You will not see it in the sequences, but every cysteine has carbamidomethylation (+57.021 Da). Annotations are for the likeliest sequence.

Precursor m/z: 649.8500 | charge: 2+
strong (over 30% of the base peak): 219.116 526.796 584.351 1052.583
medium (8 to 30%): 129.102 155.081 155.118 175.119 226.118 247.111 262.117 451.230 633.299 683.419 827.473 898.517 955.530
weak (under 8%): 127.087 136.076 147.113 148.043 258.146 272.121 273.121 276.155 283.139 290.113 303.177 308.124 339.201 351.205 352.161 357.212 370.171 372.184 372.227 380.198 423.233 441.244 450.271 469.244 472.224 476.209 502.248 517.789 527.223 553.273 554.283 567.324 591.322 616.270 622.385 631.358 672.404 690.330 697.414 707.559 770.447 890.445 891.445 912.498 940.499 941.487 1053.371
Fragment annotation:
175.12 → y1
303.18 → y2
584.35 → y5
683.42 → y6
770.45 → y7
827.47 → y8
898.52 → y9
955.53 → y10
1052.58 → y11
526.80 → y11++
247.11 → b2
472.22 → b5
616.27 → b7
567.32 → y5-NH3
441.24 → y9-NH3++
517.79 → y11-H2O++
219.12 → a2
127.09 → internal PG-CO
155.08 → internal PG
226.12 → internal PGA
273.12 → internal GAGS
283.14 → internal PGAG
370.17 → internal PGAGS
469.24 → internal PGAGSV
Top hit: M(+15.99)VPGAGSVPAIQR, firm, 99%
PTMs: oxidation on M1
Elemental formula: C55H95N17O17S
Calculated mass: 1297.6813 Da
Mass error: +3.2 ppm
Bond coverage: 9 of 12
Protein's organism: Homo sapiens
Order taken from the database: M1-V2, P9-I11

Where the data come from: Organism(s): Homo sapiens. Fragmentation | HCD.